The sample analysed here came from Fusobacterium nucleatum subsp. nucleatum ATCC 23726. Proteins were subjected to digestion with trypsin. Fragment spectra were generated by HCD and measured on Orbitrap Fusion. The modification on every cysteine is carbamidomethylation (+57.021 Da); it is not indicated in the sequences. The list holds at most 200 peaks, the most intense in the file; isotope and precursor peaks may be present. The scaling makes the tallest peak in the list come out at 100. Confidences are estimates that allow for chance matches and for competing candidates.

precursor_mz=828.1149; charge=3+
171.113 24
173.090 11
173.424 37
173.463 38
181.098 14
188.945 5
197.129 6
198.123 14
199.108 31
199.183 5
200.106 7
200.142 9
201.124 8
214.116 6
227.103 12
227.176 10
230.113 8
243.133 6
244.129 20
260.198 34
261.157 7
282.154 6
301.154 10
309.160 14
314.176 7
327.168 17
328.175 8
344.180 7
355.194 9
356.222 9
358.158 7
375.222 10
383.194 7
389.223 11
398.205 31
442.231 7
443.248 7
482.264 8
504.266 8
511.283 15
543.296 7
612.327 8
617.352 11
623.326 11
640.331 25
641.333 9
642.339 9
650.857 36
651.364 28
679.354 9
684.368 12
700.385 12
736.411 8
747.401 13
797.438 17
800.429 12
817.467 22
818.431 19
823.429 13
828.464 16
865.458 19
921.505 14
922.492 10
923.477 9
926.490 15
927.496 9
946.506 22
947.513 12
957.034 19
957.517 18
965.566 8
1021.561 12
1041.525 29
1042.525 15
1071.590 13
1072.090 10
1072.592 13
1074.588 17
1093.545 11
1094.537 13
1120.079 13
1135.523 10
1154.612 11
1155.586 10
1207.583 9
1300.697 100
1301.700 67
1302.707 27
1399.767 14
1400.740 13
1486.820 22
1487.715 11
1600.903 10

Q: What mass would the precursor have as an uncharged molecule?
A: 2481.323 Da. Working: subtract the proton mass 1.00728 from the m/z, then multiply by 3.

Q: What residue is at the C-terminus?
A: Lysine [K].

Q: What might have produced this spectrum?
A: AATPTQAIELSVPEKESLLEDLK - almost certain, 99%

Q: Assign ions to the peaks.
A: y2 = 260.198; y3 = 375.222; y4 = 504.266; y5 = 617.352; y7 = 817.467; y8 = 946.506; y9 = 1074.588; y11 = 1300.697; y11^2+ = 650.857; y12 = 1399.767; y12^2+ = 700.385; y13 = 1486.820; y16^2+ = 921.505; y17^2+ = 957.034; y19^2+ = 1071.590; b3 = 244.129; b5 = 442.231; y7-17 = 800.429; b7-18 = 623.326; b8-18 = 736.411; b9-18 = 865.458; PTQ internal = 327.168; LED internal = 358.158; PTQA internal = 398.205; IELS internal = 443.248; PTQAIE internal = 640.331; PTQ internal M+1 = 328.175; PTQAIE internal M+1 = 641.333; y11^2+ M+1 = 651.364; y8 M+1 = 947.513; y19^2+ M+1 = 1072.090; y19^2+ M+2 = 1072.592; y11 M+1 = 1301.700; y11 M+2 = 1302.707

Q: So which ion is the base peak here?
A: m/z 1300.697 is due to y11, that is, the last 11 residues (PEKESLLEDLK), charge 1+.

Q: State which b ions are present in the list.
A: b3 and b5.